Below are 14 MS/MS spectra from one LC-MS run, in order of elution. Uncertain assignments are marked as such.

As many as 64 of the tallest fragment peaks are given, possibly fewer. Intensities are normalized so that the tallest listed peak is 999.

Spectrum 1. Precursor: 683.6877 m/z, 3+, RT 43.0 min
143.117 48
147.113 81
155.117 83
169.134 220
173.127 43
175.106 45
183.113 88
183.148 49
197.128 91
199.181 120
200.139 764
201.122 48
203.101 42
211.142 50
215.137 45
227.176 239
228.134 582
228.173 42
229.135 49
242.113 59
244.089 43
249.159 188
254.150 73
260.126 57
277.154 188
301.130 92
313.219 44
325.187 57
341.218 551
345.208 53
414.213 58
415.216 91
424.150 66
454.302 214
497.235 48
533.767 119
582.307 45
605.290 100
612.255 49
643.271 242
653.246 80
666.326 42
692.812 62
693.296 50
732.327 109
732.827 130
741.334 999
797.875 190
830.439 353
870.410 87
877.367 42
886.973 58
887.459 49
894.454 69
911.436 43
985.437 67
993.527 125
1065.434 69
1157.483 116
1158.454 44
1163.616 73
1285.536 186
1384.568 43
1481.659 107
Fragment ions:
147.11	y1
169.13	int(PV-CO)
197.13	int(PV)
199.18	int(II-CO)
200.14	a2
227.18	int(II)
228.13	b2
254.15	int(PVG)
313.22	a3
325.19	int(PVGA)
341.22	b3
454.30	b4
497.24	int(PVGAGD)
605.29	y5
643.27	y13(2+)
692.81	y14(2+)
732.33	y15-H2O(2+)
732.83	y15-NH3(2+)
741.33	y15(2+)
797.88	y16(2+)
870.41	y8
985.44	y9
1157.48	y11
1285.54	y13
1481.66	y15
Possible sequences: {"NIILLPVGAGDDGAHSQNEK picked at isotope +1": "99%"}
Elemental formula: C87H142N26O31
Monoisotopic mass: 2047.0334 Da
Organism: Psylliodes chrysocephalus

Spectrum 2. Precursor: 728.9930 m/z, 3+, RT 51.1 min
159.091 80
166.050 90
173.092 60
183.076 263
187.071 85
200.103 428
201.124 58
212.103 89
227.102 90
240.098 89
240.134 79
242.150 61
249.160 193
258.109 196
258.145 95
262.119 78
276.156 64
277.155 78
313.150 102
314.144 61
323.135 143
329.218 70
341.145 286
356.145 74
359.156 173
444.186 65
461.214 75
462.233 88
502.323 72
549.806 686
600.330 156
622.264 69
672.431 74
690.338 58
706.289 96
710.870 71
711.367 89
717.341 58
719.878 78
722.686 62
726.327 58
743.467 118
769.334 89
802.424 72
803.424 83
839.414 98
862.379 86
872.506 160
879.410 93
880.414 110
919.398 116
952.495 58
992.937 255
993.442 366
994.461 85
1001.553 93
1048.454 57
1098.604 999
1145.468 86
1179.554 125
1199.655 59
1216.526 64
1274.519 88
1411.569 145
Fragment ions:
159.09	Imm-W
183.08	b2-NH3
200.10	b2
258.15	y2-H2O
276.16	y2
314.14	int(NAQ)
444.19	b4-NH3
461.21	b4
462.23	y3
622.26	y4
706.29	y10(2+)
769.33	y5
862.38	y13(2+)
919.40	y14(2+)
992.94	y15(2+)
993.44	y15(2+) 13C
1048.45	y16-NH3(2+)
1145.47	y8
1274.52	y9
1411.57	y10
Possible sequences: {"AQFNAQIHEFNDFC(cam)WEK picked at isotope +1": "99%"}
Elemental formula: C99H134N26O29S
Monoisotopic mass: 2182.9531 Da
Organism: Psylliodes chrysocephalus

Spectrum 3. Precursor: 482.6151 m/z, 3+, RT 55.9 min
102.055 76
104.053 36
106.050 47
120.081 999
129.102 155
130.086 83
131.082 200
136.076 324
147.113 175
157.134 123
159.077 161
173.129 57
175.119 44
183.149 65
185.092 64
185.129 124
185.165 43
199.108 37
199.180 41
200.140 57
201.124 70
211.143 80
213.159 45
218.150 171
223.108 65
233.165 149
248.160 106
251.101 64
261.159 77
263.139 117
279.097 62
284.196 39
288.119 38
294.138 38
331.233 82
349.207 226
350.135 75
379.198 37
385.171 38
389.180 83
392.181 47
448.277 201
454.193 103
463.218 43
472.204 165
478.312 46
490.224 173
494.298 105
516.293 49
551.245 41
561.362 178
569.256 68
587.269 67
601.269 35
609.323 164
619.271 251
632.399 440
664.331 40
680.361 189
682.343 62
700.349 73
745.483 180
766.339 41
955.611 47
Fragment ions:
102.06	Imm-E
129.10	y1-H2O
130.09	y1-NH3
131.08	a2
147.11	y1
159.08	b2
248.16	y2
284.20	int(AIV)
288.12	b3
349.21	y3
448.28	y4
472.20	b5-H2O
478.31	y9(2+)
561.36	y5
569.26	b6-H2O
587.27	b6
632.40	y6
682.34	b7-H2O
700.35	b7
745.48	y7
955.61	y9
Possible sequences: {"SAETTPLIAIVTTK picked at isotope +1": "99%"}
Elemental formula: C64H113N15O22
Monoisotopic mass: 1443.8185 Da
Organism: Psylliodes chrysocephalus

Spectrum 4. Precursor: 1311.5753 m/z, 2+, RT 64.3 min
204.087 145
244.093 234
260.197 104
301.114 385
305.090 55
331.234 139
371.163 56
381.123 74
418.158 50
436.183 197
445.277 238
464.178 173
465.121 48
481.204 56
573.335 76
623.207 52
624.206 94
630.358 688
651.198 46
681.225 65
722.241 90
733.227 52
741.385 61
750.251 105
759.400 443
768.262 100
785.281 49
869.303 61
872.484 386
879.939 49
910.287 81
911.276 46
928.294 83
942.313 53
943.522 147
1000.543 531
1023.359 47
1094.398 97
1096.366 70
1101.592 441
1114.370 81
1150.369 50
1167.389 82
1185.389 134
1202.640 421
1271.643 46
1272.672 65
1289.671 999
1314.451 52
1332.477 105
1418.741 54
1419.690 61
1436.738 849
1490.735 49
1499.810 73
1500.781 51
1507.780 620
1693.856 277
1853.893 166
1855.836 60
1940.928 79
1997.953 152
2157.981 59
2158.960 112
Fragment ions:
244.09	b2
260.20	y2
301.11	b3
305.09	int(C(cam)GS)
331.23	y3
381.12	int(GYC(cam))
418.16	int(C(cam)WA)
436.18	a4
445.28	y4
464.18	b4
465.12	int(C(cam)GSC(cam))
573.34	y5
624.21	b5
630.36	y6
681.23	b6
741.39	y7-H2O
750.25	b7-H2O
759.40	y7
768.26	b7
872.48	y8
910.29	b8-H2O
928.29	b8
943.52	y9
1000.54	y10
1096.37	b9-H2O
1101.59	y11
1114.37	b9
1167.39	b10-H2O
1202.64	y12
1289.67	y13
1332.48	b11
1418.74	y14-H2O
1436.74	y14
1507.78	y15
1693.86	y16
1853.89	y17
1940.93	y18
1997.95	y19
2157.98	y20
Possible sequences: {"DQGYC(cam)GSC(cam)WAFSTTGALEGQNAIK picked at isotope +1": "99%"}
Elemental formula: C111H165N31O39S2
Monoisotopic mass: 2620.1322 Da
Organism: Psylliodes chrysocephalus

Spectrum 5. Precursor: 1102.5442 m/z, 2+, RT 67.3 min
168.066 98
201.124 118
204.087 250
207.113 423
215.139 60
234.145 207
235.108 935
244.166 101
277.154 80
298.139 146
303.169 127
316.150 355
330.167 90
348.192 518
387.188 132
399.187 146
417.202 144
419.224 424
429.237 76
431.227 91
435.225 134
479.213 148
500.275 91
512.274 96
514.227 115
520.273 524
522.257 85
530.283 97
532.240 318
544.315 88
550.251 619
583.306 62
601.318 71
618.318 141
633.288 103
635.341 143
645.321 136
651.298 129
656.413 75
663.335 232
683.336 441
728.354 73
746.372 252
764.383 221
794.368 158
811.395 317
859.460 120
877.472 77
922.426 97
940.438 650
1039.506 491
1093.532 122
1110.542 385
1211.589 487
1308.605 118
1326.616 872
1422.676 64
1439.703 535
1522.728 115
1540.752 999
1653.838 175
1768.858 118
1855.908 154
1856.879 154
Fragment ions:
201.12	int(LS)
207.11	a2
215.14	int(IT)
234.15	y2
235.11	b2
277.15	int(YL)
298.14	int(LSD-H2O)
316.15	int(LSD)
330.17	int(DIT)
348.19	b3
387.19	int(DTAV)
417.20	int(SDIT)
419.22	y4
429.24	int(LSDI)
435.23	b4
479.21	int(YLSD)
520.27	y5
522.26	a5
532.24	b5-H2O
550.25	b5
635.34	a6
645.32	b6-H2O
663.34	b6
683.34	y6
746.37	b7-H2O
764.38	b7
794.37	y7-NH3
811.40	y7
859.46	b8-H2O
877.47	b8
922.43	y8-H2O
940.44	y8
1039.51	y9
1093.53	b10
1110.54	y10
1211.59	y11
1308.61	y12-H2O
1326.62	y12
1422.68	y13-NH3
1439.70	y13
1522.73	y14-H2O
1540.75	y14
1653.84	y15
1768.86	y16
1855.91	y17
Possible sequences: {"AYLSDITLDTAVEQYTGQSK picked at isotope +1": "99%"}
Elemental formula: C96H151N23O36
Monoisotopic mass: 2202.0692 Da
Organism: Psylliodes chrysocephalus

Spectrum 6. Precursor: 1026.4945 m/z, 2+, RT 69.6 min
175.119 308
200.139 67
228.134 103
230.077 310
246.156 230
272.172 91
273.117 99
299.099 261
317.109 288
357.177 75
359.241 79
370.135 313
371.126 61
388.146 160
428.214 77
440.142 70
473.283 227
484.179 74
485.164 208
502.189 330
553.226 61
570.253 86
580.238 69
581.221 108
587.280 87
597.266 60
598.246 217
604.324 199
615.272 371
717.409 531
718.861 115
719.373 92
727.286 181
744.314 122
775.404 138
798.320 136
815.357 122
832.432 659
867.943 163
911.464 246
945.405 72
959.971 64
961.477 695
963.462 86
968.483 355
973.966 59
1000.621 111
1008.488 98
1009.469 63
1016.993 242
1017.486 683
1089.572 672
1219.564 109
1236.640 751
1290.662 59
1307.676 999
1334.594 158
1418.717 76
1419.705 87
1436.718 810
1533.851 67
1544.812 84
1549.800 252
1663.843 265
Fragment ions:
175.12	y1
200.14	int(NL-CO)
228.13	int(NL)
230.08	b2
246.16	y2
273.12	int(NSA)
299.10	b3-H2O
317.11	b3
357.18	int(NLE)
359.24	y3
370.14	b4-H2O
388.15	b4
428.21	int(ANLE)
473.28	y4
484.18	b5-H2O
485.16	b5-NH3
502.19	b5
587.28	a6
597.27	b6-H2O
598.25	b6-NH3
604.32	y5
615.27	b6
717.41	y6
718.86	y12(2+)
727.29	b7-NH3
744.31	b7
775.40	y13(2+)
798.32	b8-NH3
815.36	b8
832.43	y7
867.94	y15(2+)
911.46	y16(2+)
959.97	y17-NH3(2+)
961.48	y8
968.48	y17(2+)
1016.99	precursor-H2O(2+)
1017.49	precursor-NH3(2+)
1089.57	y9
1219.56	b11
1236.64	y10
1290.66	y11-NH3
1307.68	y11
1334.59	b12
1418.72	y12-H2O
1419.71	y12-NH3
1436.72	y12
1549.80	y13
1663.84	y14
Possible sequences: {"DNSANLEAFKEDLMNIAR picked at isotope +1": "99%"}
Elemental formula: C86H139N25O31S
Monoisotopic mass: 2049.9790 Da
Organism: Psylliodes chrysocephalus

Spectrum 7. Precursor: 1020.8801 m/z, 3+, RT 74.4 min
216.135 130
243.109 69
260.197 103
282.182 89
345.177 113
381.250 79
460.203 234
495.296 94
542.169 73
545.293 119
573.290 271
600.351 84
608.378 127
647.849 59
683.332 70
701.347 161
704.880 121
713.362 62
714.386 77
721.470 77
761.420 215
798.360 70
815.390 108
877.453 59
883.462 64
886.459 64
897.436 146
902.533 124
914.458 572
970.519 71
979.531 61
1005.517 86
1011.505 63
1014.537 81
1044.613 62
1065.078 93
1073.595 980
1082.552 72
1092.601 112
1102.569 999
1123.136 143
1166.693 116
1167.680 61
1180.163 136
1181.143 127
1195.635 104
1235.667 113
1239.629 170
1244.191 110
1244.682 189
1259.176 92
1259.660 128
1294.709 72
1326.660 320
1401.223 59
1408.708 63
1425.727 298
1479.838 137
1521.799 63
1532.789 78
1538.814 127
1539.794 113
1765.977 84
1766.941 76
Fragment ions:
216.14	b2
243.11	int(QN)
260.20	y2
282.18	int(PAL)
345.18	b3
381.25	int(VPAL)
460.20	b4
495.30	int(PALVN)
545.29	a5
573.29	b5
600.35	y5
608.38	int(PALVNL)
647.85	b12(2+)
683.33	b6-H2O
701.35	b6
704.88	b13(2+)
713.36	y13(2+)
714.39	y6
761.42	b14(2+)
798.36	b7-NH3
815.39	b7
877.45	y7
883.46	y16(2+)
886.46	a8
897.44	b8-NH3
914.46	b8
979.53	b18(2+)
1005.52	y9
1011.51	b9
1014.54	precursor-H2O(3+)
1065.08	y20-NH3(2+)
1073.60	y20(2+)
1082.55	b10
1102.57	y10
1123.14	y21(2+)
1180.16	y22(2+)
1195.64	b11
1235.67	y23-NH3(2+)
1239.63	y11
1244.19	y23(2+)
1244.68	y23(2+) 13C
1259.18	b24(2+)
1294.71	b12
1326.66	y12
1408.71	y13-NH3
1425.73	y13
1538.81	y14
Possible sequences: {"SKEDIQNVPALVNLIVSHPGAYNGPWLK picked at isotope +1": "99%"}
Elemental formula: C140H219N37O40
Monoisotopic mass: 3058.6240 Da
Organism: Psylliodes chrysocephalus

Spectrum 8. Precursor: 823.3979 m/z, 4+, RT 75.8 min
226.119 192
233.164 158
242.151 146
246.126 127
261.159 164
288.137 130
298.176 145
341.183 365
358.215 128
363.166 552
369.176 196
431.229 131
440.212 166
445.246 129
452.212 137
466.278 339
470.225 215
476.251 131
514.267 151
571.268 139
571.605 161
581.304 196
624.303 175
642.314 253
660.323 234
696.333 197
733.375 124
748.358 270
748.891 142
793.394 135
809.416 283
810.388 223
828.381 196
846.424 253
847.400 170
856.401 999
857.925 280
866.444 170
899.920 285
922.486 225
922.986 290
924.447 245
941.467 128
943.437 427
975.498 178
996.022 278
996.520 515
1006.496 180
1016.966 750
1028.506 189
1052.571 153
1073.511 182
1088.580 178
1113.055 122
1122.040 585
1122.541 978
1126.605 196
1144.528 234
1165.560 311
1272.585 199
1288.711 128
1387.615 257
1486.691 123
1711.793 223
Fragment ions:
226.12	int(PQ)
233.16	int(IF-CO)
261.16	int(IF)
288.14	int(TW)
298.18	int(LSP)
358.22	int(PIF)
369.18	b4-H2O
440.21	int(PQVD)
445.25	int(SPIF)
466.28	y3
470.23	b5-H2O
571.27	y14(3+)
571.61	y14(3+) 13C
581.30	y4
642.31	b7-H2O
660.32	b7
696.33	y5
748.36	y19(3+)
809.42	y6
828.38	b8-H2O
847.40	y14-H2O(2+)
856.40	y14(2+)
899.92	y15(2+)
924.45	y7
941.47	b9-H2O
943.44	y16(2+)
1016.97	y17(2+)
1028.51	b10-H2O
1073.51	y18(2+)
1122.04	y19(2+)
1122.54	y19(2+) 13C
1144.53	y9
1165.56	y20(2+)
1272.59	y10
1387.62	y11
1486.69	y12
1711.79	y14
Possible sequences: {"ETGVTATWLSPIFSSPQVDQGYDIDDYRK picked at isotope +2": "99%"}
Elemental formula: C147H218N36O50
Monoisotopic mass: 3287.5623 Da
Organism: Psylliodes chrysocephalus

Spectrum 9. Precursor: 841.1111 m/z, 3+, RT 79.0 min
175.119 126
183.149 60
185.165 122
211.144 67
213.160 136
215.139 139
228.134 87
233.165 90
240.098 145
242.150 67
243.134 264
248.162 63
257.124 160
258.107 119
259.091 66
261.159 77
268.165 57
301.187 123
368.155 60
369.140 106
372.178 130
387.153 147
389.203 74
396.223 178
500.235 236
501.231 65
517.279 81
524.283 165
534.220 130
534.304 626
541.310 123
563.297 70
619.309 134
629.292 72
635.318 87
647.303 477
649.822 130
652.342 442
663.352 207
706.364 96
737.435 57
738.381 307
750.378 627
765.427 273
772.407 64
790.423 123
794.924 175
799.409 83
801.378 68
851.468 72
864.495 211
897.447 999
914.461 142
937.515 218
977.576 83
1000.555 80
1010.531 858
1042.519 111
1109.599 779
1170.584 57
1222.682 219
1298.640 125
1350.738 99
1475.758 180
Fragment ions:
175.12	y1
185.17	int(IV-CO)
213.16	int(IV)
215.14	a2
233.17	int(IF-CO)
240.10	int(EQ-H2O)
242.15	int(LQ)
243.13	b2
257.12	int(QQ)
258.11	int(EQ)
259.09	int(EE)
261.16	int(IF)
268.17	int(PGL)
369.14	int(EEQ-H2O)
372.18	b3
387.15	int(EEQ)
396.22	int(PGLQ)
500.24	b4
517.28	y4-NH3
524.28	int(PGLQQ)
534.22	int(EEQF)
534.30	y4
619.31	a5
629.29	b5-H2O
647.30	b5
652.34	int(PGLQQQ)
663.35	y5
750.38	y6
794.92	y13-H2O(2+)
801.38	b7
851.47	y14-H2O(2+)
897.45	y7
914.46	b8
937.52	y16(2+)
1010.53	y8
1042.52	b9
1109.60	y9
1170.58	b10
1222.68	y10
1298.64	b11
1350.74	y11
Possible sequences: {"IEEQFPGLQQQIVIFSEPYVR picked at isotope +1": "99%"}
Elemental formula: C117H178N28O34
Monoisotopic mass: 2519.3060 Da
Organism: Psylliodes chrysocephalus

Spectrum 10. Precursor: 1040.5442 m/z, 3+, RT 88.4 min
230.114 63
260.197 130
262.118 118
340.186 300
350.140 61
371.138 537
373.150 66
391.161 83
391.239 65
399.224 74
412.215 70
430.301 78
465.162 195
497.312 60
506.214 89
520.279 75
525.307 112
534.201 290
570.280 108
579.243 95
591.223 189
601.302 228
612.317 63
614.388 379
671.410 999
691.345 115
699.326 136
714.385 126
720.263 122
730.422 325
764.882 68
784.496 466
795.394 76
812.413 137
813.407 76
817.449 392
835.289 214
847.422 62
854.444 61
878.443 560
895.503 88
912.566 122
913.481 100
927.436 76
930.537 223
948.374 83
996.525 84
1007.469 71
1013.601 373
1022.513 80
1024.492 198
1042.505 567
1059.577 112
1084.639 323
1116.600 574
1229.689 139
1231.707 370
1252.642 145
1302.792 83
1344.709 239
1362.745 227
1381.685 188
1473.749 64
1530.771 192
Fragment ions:
230.11	int(TQ)
260.20	y2
262.12	int(FN)
340.19	int(EPI)
373.15	int(EFN-H2O)
391.16	int(EFN)
399.22	b4
430.30	y4
601.30	int(PIEFN)
614.39	y6
671.41	y7
699.33	b7
714.39	int(PIEFNL)
784.50	y8
795.39	b8-NH3
812.41	b8
1013.60	y10
1024.49	b10-H2O
1042.51	b10
1084.64	y11
1231.71	y12
1252.64	b12
1362.75	y13
1381.69	b13
Possible sequences: {"SPLTGNELTEPIEFNLMFATQIGPSGLIK picked at isotope +2": "95%"}
Elemental formula: C141H225N33O44S
Monoisotopic mass: 3116.6104 Da
Organism: Psylliodes chrysocephalus

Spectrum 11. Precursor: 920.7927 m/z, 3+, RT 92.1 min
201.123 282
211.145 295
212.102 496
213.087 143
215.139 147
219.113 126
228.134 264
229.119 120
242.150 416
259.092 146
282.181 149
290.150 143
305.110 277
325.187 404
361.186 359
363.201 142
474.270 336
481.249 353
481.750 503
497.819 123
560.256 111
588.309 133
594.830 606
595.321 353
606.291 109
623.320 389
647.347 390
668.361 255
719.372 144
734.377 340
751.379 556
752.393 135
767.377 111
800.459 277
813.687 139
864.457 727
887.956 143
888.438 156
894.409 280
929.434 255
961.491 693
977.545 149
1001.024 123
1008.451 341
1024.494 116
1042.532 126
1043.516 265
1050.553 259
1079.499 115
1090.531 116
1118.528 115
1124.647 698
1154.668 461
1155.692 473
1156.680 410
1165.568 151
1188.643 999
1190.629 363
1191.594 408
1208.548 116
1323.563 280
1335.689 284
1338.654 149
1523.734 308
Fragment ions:
219.11	b2
290.15	b3
325.19	int(INP)
361.19	b4
363.20	y3
474.27	b5
588.31	b6
594.83	y10(2+)
606.29	y5-NH3
623.32	y5
668.36	y11(2+)
751.38	y6
800.46	y7-CH4SO
864.46	y7
929.43	b9
977.55	y8
1024.49	b10-H2O
1042.53	b10
1124.65	y10-CH4SO
1188.64	y10
1335.69	y11
Possible sequences: {"FAAAINPEDLMSYFPNILQLM(ox)STR picked at isotope +2": "99%"}
Elemental formula: C124H192N30O37S2
Monoisotopic mass: 2757.3506 Da
Organism: Psylliodes chrysocephalus

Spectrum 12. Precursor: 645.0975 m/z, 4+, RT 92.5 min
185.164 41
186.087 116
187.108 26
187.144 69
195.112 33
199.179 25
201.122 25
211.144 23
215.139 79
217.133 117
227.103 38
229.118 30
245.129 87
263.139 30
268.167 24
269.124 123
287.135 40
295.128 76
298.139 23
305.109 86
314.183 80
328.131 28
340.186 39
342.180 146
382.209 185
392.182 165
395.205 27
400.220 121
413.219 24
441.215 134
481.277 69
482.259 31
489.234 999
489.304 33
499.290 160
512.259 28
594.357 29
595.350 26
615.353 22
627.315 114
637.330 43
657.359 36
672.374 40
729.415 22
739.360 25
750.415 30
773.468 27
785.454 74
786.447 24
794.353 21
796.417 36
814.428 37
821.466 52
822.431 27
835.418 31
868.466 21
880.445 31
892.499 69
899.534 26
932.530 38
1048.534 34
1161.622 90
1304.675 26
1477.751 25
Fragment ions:
186.09	b2
187.14	int(TL-CO)
195.11	int(PP)
201.12	int(SL)
211.14	int(LP)
215.14	int(TL)
217.13	int(PF-CO)
227.10	int(PE)
229.12	int(LD)
245.13	int(PF)
268.17	int(GLP)
269.12	b3-H2O
287.14	b3
295.13	y2
340.19	int(PEL)
342.18	int(PPF)
382.21	b4-H2O
392.18	y3
400.22	b4
481.28	b5-H2O
482.26	b5-NH3
489.23	y4
499.29	b5
594.36	b6-H2O
595.35	b6-NH3
657.36	int(PELFGL)
796.42	b8-H2O
814.43	b8
1048.53	y9
Possible sequences: {"NATLVLDSLTQFKPELFGLPPFE picked at isotope +1": "90%"}
Elemental formula: C122H186N26O35
Monoisotopic mass: 2575.3574 Da
Organism: Psylliodes chrysocephalus

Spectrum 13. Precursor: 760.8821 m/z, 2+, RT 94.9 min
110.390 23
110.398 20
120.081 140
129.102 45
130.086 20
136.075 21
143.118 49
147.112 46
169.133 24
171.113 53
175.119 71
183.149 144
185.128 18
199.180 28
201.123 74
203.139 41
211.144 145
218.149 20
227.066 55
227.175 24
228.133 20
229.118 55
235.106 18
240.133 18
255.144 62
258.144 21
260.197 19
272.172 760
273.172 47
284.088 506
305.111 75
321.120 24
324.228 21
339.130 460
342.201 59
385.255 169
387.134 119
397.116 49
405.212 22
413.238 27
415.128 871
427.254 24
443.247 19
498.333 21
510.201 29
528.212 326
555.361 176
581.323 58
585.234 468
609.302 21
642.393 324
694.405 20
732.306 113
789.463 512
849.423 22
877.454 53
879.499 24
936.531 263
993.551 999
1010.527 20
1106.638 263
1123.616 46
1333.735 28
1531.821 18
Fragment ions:
120.08	Imm-F
143.12	int(LG-CO)
171.11	int(LG)
175.12	y1
183.15	int(IP-CO)
199.18	int(LI-CO)
211.14	int(IP)
227.07	b2
227.18	int(LI)
235.11	int(FS)
240.13	int(SGL-H2O)
255.14	y2-NH3
258.14	int(SGL)
272.17	y2
284.09	b3
324.23	int(LIP)
385.26	y3
387.13	a4
397.12	b4-H2O
405.21	int(FSGL)
415.13	b4
510.20	b5-H2O
528.21	b5
555.36	y5
585.23	b6
642.39	y6
732.31	b7
789.46	y7
936.53	y8
993.55	y9
1106.64	y10
Possible sequences: {"EN(-nh3)GMLGFFSGLIPR": "70%"}

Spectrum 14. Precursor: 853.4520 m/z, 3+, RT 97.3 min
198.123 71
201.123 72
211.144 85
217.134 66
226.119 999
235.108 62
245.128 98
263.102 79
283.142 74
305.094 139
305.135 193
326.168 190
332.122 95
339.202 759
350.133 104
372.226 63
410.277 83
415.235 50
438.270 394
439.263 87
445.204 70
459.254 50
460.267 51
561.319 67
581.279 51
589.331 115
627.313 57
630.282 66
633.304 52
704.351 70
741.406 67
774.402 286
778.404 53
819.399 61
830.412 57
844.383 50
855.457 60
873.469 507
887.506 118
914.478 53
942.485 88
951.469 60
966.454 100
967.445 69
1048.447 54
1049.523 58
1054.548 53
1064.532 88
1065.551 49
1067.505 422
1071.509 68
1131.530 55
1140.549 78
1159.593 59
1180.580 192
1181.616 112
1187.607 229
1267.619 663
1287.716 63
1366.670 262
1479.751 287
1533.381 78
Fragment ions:
201.12	y2-NH3
326.17	b3
372.23	y4
439.26	b4
459.25	y5
774.40	y8
855.46	y9-H2O
873.47	y9
942.49	b8
1140.55	b10-H2O
1187.61	y12
Possible sequences: {"DPIIFENLESLVNSIVSDLSGPAK picked at isotope +1": "90%"}
Elemental formula: C114H185N27O39
Monoisotopic mass: 2556.3323 Da
Organism: Psylliodes chrysocephalus

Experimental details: The origin of the sample is Psylliodes chrysocephalus. Sample details: material: whole body, adult females (pool of 4). enzyme=trypsin. Fragmentation by HCD; spectra measured on Q Exactive.